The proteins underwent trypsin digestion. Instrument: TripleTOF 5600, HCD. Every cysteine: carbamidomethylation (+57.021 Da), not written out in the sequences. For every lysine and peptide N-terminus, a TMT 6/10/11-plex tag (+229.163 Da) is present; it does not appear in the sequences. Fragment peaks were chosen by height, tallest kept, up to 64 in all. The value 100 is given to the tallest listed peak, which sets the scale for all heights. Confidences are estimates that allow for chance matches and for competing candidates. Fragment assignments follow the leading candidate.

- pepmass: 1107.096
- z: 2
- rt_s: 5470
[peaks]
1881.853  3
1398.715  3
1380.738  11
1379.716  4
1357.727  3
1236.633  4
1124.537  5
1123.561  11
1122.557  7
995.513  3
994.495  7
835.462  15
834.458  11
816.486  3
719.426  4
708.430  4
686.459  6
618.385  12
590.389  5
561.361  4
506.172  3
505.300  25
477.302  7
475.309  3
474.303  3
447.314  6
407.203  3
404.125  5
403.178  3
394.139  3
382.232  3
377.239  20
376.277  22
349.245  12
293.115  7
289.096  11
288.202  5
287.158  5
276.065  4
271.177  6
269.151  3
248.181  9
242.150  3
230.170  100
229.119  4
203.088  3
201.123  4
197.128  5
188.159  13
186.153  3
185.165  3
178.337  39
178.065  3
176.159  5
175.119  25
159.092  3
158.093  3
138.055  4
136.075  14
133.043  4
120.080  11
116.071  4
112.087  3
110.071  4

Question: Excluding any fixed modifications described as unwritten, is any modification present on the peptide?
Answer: No reportable modification.

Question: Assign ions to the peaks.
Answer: immonium R-NH3 = 112.09, immonium F = 120.08, immonium C(cam) = 133.04, immonium Y = 136.08, y1-NH3 = 158.09, y1 = 175.12, tag ion = 230.17, y2-NH3 = 271.18, y2 = 288.20, a1 = 349.25, b1 = 377.24, int DCQ = 404.13, y4 = 474.30, a2 = 477.30, b2 = 505.30, a3 = 590.39, b3 = 618.39, y6 = 686.46, b4 = 719.43, b5 = 834.46, b6 = 994.50, b7 = 1122.56, y11 = 1379.72, b9 = 1398.72

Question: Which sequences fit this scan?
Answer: FQLTDCQIYEVLSVIR, probability 99%